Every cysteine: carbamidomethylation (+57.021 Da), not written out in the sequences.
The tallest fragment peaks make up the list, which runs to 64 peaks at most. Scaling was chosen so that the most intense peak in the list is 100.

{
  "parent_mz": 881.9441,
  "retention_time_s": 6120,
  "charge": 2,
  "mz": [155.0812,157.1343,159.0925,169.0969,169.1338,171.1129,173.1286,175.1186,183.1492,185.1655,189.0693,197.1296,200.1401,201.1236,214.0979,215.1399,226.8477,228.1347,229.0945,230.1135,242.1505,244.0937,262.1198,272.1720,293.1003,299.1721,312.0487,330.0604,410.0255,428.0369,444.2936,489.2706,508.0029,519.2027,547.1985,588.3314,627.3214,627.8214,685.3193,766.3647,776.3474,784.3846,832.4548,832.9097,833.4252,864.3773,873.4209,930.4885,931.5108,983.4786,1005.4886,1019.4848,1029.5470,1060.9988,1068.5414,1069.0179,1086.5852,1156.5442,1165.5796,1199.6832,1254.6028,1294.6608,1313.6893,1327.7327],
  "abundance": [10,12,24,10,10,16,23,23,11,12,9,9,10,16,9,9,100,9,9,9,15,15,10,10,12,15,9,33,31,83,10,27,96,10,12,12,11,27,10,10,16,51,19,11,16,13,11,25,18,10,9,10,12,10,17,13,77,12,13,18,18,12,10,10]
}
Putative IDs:
1. MGFNNLGVDNLVENVK	99%
Modifications: none; Formula: C76H123N21O25S; Calculated mass: 1761.8720 Da; Bond coverage: 8 of 15; Organism: Escherichia coli
Ion assignments:
- b2, 189.0693
- y4, 489.2706
- b5-NH3, 547.1985
- y5, 588.3314
- p-NH3²⁺, 873.4209
- y8, 930.4885
- y9, 1029.5470
- y10, 1086.5852
- y11, 1199.6832
- y12, 1313.6893

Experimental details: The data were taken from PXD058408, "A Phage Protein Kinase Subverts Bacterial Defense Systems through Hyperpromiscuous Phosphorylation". The specimen is from Escherichia coli. Cells were lysed in guanidinium buffer, proteins precipitated on filter plates and digested with trypsin, and phosphopeptides enriched with Fe-NTA beads. The proteins underwent trypsin digestion. Fragmentation mode: HCD.